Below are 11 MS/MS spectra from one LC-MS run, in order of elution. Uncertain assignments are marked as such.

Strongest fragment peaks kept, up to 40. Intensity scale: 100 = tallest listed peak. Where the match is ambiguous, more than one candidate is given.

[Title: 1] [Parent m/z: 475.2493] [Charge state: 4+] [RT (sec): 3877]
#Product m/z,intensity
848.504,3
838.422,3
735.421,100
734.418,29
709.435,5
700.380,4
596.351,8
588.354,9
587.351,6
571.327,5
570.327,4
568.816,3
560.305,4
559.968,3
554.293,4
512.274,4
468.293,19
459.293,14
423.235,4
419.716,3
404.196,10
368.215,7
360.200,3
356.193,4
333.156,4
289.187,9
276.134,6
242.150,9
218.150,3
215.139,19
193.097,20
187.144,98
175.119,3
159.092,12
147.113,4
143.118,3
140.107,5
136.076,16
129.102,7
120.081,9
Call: GYWGNK[Propionyl]IGKPHTVPC[Carbamidomethyl]K
Confidence: unlikely, 35%
Other contenders: none close
Measured neutral mass: 1896.968 Da
Peaks accounted for: 147.113: y1; 404.196: y3; 838.422: y7; 419.716: y7++; 512.274: y9++; 568.816: y10++; 559.968: y14+++; 129.102: y1-H2O; 560.305: y10-NH3++; 193.097: a2; 136.076: imm(Y); 159.092: imm(W)

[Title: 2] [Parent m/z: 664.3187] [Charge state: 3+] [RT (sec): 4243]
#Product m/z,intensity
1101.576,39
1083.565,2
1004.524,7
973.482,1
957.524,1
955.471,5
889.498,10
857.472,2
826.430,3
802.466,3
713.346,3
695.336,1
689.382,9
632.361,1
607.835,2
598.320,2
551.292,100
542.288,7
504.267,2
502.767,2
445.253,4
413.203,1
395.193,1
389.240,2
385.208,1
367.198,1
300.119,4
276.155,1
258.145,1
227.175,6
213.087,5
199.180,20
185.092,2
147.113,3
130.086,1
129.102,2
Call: NKSNEDQSMGNWQIK[Propionyl]R
Confidence: unlikely, 35%
Other contenders: none close
Measured neutral mass: 1989.934 Da
Peaks accounted for: 957.524: y7

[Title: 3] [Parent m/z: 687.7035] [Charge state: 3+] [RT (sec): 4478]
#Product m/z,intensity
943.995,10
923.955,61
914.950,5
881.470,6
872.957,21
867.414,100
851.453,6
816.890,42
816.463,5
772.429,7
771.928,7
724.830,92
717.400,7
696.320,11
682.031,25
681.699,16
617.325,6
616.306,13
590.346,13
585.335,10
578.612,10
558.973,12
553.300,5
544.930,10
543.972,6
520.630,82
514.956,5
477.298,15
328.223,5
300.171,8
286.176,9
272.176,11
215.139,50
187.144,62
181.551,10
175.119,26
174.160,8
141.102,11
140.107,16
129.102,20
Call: LWSN[Deamidated]SHRPELVRPALER
Confidence: likely, 70%
Other contenders: none close
Measured neutral mass: 2060.089 Da
Peaks accounted for: 175.119: y1; 585.335: y5; 477.298: y8++; 590.346: y10++; 558.973: y14+++; 881.470: y15++; 300.171: b2; 943.995: b16++; 771.928: y13-NH3++; 872.957: y15-NH3++; 272.176: a2; 681.699: precursor-H2O+++; 682.031: precursor-NH3+++; 772.429: y13-NH3++ iso1

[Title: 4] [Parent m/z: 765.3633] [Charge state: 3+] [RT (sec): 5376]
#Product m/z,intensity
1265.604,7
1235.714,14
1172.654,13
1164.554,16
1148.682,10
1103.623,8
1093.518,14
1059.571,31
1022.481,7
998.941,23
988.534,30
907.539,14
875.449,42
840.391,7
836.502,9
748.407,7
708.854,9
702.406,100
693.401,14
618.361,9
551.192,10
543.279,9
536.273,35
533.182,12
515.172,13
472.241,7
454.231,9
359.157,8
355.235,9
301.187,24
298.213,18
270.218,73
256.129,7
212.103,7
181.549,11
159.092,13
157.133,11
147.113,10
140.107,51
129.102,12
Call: K[Propionyl]LGEMWNNTAADDKQPYEK
Confidence: probable, 90%
Other contenders: none close
Calculated mass: 2293.0685 Da
Mass error: -0.2 ppm
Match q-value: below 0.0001
Measured neutral mass: 2293.068 Da
Peaks accounted for: 147.113: y1; 536.273: y4; 454.231: y7++; 1022.481: y8; 1093.518: y9; 1164.554: y10; 1265.604: y11; 840.391: y14++; 998.941: y17++; 298.213: b2; 355.235: b3; 129.102: y1-H2O; 157.133: a1; 270.218: a2; 359.157: int. DDK; 159.092: imm(W)

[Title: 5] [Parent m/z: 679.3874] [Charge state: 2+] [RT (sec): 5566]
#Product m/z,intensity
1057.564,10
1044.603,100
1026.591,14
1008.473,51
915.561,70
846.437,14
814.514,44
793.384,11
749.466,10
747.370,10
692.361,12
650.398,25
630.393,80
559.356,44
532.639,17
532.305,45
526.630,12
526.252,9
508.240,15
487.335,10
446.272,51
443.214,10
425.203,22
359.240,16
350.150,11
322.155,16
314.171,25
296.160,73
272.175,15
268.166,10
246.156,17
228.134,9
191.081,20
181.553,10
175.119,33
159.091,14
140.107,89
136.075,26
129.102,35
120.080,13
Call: EK[Propionyl]ETK[Propionyl]ALSLAR
Confidence: probable, 90%
Other contenders: none close
Calculated mass: 1356.7613 Da
Mass error: -0.8 ppm
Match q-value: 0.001
Measured neutral mass: 1356.760 Da
Peaks accounted for: 175.119: y1; 246.156: y2; 359.240: y3; 446.272: y4; 559.356: y5; 630.393: y6; 814.514: y7; 915.561: y8; 1044.603: y9; 314.171: b2; 443.214: b3; 1026.591: y9-H2O; 296.160: b2-H2O; 425.203: b3-H2O; 526.252: b4-H2O

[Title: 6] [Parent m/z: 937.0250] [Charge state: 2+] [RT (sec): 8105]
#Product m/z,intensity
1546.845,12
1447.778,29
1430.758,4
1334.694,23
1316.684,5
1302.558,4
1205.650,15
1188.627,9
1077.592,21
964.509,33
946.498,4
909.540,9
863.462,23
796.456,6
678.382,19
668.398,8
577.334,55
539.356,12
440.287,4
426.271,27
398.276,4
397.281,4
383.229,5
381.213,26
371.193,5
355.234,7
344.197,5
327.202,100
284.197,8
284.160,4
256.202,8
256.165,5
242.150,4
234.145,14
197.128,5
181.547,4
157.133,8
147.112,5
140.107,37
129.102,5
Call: AAK[Propionyl]VLEQLTGQTPVFSK
Confidence: probable, 90%
Other contenders: none close
Calculated mass: 1872.0357 Da
Mass error: -0.1 ppm
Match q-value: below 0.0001
Measured neutral mass: 1872.035 Da
Peaks accounted for: 147.112: y1; 234.145: y2; 381.213: y3; 577.334: y5; 678.382: y6; 863.462: y8; 964.509: y9; 1077.592: y10; 1205.650: y11; 1334.694: y12; 1447.778: y13; 1546.845: y14; 327.202: b3; 426.271: b4; 539.356: b5; 668.398: b6; 796.456: b7; 909.540: b8; 129.102: y1-H2O; 946.498: y9-H2O; 1188.627: y11-NH3; 1316.684: y12-H2O; 1430.758: y13-NH3; 398.276: a4; 197.128: int. PV; 242.150: int. QL; 256.165: int. AK[Propionyl]; 256.202: int. K[Propionyl]V-CO; 284.197: int. K[Propionyl]V; 344.197: int. PVF; 355.234: int. AK[Propionyl]V; 371.193: int. LEQ; 397.281: int. K[Propionyl]VL

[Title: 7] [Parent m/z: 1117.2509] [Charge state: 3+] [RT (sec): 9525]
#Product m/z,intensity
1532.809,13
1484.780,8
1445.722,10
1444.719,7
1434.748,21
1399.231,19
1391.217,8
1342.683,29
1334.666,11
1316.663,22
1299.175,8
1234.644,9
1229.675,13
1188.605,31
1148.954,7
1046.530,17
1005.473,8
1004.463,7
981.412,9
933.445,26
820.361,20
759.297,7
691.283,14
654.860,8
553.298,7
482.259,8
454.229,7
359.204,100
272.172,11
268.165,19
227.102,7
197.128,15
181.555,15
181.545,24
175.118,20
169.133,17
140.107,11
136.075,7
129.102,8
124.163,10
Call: VGEPVALSEEERLK[Propionyl]LAQQQAALLMQQEER
Confidence: possible, 40%
Other contenders: none close
Measured neutral mass: 3348.731 Da
Peaks accounted for: 175.118: y1; 820.361: y6; 933.445: y7; 1046.530: y8; 1188.605: y10; 1316.663: y11; 1444.719: y12; 1234.644: y20++; 1299.175: y21++; 1342.683: y22++; 1399.231: y23++; 1434.748: y24++; 1532.809: y26++; 482.259: b5; 553.298: b6; 129.102: a2; 169.133: int. PV-CO; 197.128: int. PV; 227.102: int. EP; 268.165: int. PVA; 1445.722: y12 iso1

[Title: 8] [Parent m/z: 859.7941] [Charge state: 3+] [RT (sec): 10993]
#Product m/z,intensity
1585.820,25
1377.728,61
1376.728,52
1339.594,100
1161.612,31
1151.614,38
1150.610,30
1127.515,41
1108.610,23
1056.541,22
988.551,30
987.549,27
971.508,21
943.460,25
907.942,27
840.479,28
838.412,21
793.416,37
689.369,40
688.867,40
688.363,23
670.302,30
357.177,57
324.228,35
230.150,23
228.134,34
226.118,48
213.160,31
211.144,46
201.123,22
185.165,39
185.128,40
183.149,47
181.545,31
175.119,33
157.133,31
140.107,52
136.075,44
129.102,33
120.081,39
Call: ALAPLLLAFVTKPN[Deamidated]SALESC[Carbamidomethyl]SFAR
Confidence: probable, 90%
Other contenders: none close
Calculated mass: 2576.3672 Da
Mass error: -2.6 ppm
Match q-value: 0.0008
Measured neutral mass: 2576.360 Da
Peaks accounted for: 175.119: y1; 1127.515: y10; 1339.594: y12; 670.302: y12++; 907.942: y16++; 943.460: y17++; 1056.541: y19++; 1161.612: y21++; 185.128: b2; 157.133: a2; 324.228: int. PLL; 120.081: imm(F)

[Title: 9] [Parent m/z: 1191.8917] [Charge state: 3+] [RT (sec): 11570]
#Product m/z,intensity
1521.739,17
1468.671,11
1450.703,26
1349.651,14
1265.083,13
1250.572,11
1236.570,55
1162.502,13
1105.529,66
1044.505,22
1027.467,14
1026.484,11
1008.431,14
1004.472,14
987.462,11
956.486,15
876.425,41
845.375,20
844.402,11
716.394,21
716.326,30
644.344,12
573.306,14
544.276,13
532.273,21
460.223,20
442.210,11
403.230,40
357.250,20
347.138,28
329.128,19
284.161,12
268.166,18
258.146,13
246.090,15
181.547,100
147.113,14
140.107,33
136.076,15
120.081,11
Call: MNTLLAN[Deamidated]GEVPGLFEGDEYATLMTQC[Carbamidomethyl]K[Propionyl]EGAQK picked at isotope +1
Confidence: probable, 90%
Other contenders: none close
Calculated mass: 3571.6521 Da
Measured neutral mass: 3572.653 Da (M+1 peak)
Peaks accounted for: 147.113: y1; 403.230: y4; 532.273: y5; 716.394: y6; 876.425: y7; 1105.529: y9; 1236.570: y10; 1349.651: y11; 1450.703: y12; 1521.739: y13; 1265.083: y22++; 246.090: b2; 347.138: b3; 460.223: b4; 573.306: b5; 644.344: b6; 1044.505: b10; 258.146: y2-NH3; 987.462: y8-NH3; 329.128: b3-H2O; 442.210: b4-H2O; 1026.484: b10-H2O; 1027.467: b10-NH3; 268.166: int. PGL; 544.276: int. PGLFE; 120.081: imm(F); 136.076: imm(Y)

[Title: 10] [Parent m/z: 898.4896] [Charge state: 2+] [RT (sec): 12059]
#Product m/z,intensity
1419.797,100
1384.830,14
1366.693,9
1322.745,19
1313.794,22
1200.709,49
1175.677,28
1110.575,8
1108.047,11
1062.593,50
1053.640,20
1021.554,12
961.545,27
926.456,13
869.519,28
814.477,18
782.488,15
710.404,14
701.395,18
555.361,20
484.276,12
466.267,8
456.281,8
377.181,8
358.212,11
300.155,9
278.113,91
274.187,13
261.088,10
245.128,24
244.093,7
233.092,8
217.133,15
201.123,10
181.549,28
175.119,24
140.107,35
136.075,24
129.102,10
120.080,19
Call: YNVPFLTFINK[Propionyl]LDR
Confidence: probable, 90%
Other contenders: none close
Calculated mass: 1794.9669 Da
Mass error: -1.2 ppm
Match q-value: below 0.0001
Measured neutral mass: 1794.965 Da
Peaks accounted for: 175.119: y1; 701.395: y5; 814.477: y6; 961.545: y7; 1062.593: y8; 1175.677: y9; 1322.745: y10; 1419.797: y11; 710.404: y11++; 278.113: b2; 377.181: b3; 261.088: b2-NH3; 217.133: int. PF-CO; 245.128: int. PF; 358.212: int. PFL; 120.080: imm(F); 136.075: imm(Y)

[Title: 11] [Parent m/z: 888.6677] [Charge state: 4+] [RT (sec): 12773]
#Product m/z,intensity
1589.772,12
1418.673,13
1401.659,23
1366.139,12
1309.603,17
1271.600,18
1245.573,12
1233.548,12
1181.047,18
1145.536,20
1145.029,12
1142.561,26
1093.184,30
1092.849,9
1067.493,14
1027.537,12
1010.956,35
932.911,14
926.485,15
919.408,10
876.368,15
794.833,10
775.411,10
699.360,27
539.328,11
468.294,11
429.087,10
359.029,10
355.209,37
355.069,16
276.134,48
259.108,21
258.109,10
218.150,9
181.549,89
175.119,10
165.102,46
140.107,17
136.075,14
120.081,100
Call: FQSSAVMALQEASEAYLVGLFEDTNLC[Carbamidomethyl]AIHAK plus a calcium ion in place of two protons (+37.947 Da), site not determined
Confidence: possible, 40%
Other contenders: none close
Measured neutral mass: 3550.642 Da
Peaks accounted for: 218.150: y2; 355.209: y3; 468.294: y4; 539.328: y5; 699.360: y6; 926.485: y8; 1027.537: y9; 1142.561: y10; 1271.600: y11; 1418.673: y12; 1145.029: y20++; 1092.849: y30+++; 276.134: b2; 259.108: b2-NH3; 258.109: int. QE; 120.081: imm(F); 136.075: imm(Y); 1093.184: y30+++ iso1; 1145.536: y20++ iso1

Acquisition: The study's record names Escherichia coli and Homo sapiens. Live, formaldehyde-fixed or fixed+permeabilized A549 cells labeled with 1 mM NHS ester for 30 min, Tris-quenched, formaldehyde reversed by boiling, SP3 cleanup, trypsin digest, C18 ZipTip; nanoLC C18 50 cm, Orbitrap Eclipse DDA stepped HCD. Recorded for this sample: strain: A549; material: cells; treatment: 4% formaldehyde fixation; dose: 1 mM labeling reagent; time: 30 min labeling; medium: Ham's F-12K with 10% FBS. For digestion, trypsin was used. These are HCD spectra acquired on Orbitrap Eclipse.